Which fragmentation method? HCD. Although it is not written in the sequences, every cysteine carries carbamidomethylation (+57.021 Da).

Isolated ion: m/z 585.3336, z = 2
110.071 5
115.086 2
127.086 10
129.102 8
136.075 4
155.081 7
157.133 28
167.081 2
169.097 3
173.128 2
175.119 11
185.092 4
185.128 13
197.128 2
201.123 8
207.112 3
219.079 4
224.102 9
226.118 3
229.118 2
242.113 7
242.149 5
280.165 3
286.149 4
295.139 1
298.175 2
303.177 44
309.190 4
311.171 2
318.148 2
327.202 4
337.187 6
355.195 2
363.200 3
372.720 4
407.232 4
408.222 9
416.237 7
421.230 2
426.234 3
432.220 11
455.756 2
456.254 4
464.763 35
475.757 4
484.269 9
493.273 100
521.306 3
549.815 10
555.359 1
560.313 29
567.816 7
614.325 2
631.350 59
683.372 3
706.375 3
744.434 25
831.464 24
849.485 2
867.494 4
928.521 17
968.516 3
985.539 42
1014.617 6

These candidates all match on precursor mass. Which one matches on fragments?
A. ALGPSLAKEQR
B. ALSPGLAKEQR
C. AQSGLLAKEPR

Answer: A
Matching b and y ions: 18 for A, 13 for B and 2 for C.

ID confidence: almost certain
What each peak is: 127.086 [int GP-CO], 155.081 [int GP], 157.133 [a2], 167.081 [int PS-H2O], 173.128 [int SL-CO], 175.119 [y1], 185.092 [int PS], 185.128 [b2], 201.123 [int SL], 224.102 [int GPS-H2O], 242.113 [int GPS], 242.149 [b3], 280.165 [int PSL-H2O], 286.149 [y2-NH3], 298.175 [int PSL], 303.177 [y2], 355.195 [int LGPS], 372.720 [y6^2], 407.232 [y7-H2O^2], 408.222 [b5-H2O], 416.237 [y7^2], 426.234 [b5], 432.220 [y3], 455.756 [y8-H2O^2], 456.254 [y8-NH3^2], 464.763 [y8^2], 484.269 [y9-H2O^2], 493.273 [y9^2], 521.306 [b6-H2O], 549.815 [y10^2], 560.313 [y4], 614.325 [y5-NH3], 631.350 [y5], 744.434 [y6], 831.464 [y7], 849.485 [b9-H2O], 867.494 [b9], 928.521 [y8], 968.516 [y9-NH3], 985.539 [y9]